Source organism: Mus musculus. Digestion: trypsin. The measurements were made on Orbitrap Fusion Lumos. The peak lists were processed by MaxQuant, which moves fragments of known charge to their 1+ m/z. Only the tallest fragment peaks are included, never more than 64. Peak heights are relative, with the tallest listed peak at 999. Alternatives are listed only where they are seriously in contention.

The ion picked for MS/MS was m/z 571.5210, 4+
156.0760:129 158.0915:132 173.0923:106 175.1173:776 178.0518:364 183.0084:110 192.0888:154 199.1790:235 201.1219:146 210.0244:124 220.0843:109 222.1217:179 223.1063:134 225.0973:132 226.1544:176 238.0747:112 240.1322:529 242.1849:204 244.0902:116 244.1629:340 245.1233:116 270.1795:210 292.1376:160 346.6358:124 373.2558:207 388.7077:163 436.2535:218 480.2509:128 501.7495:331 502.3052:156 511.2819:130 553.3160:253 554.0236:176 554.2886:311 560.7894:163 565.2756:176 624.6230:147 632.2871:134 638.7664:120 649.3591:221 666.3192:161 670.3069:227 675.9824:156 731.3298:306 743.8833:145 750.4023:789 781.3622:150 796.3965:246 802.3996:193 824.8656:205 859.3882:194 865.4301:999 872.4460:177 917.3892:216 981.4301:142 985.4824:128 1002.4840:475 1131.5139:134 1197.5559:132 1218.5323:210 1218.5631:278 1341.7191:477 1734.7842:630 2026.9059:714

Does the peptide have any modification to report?
Modifications to report: none.

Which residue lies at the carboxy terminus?
R, arginine.

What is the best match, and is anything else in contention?
EKPGHSSVNESEHDTFEVVR, probability 99%

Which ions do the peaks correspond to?
865.4301: y7 | 750.4023: y6 | 175.1173: y1 | 1734.7842: y15 | 240.1322: b2-18 | 1002.4840: y8 | 501.7495: y8^2 | 731.3298: y12^2 | 1218.5631: y10 | 649.3591: y5 | 373.2558: y3 | 859.3882: y15-17^2 | 226.1544: internal-KP | 292.1376: internal-PGH | 675.9824: y18^3 | 502.3052: y4 | 624.6230: y16^3 | 1131.5139: y9 | 632.2871: b12-18^2 | 225.0973: internal-HS | 158.0915: y1-17 | 985.4824: y8-17 | 244.0902: internal-NE

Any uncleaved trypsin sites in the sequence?
Missed sites: 0.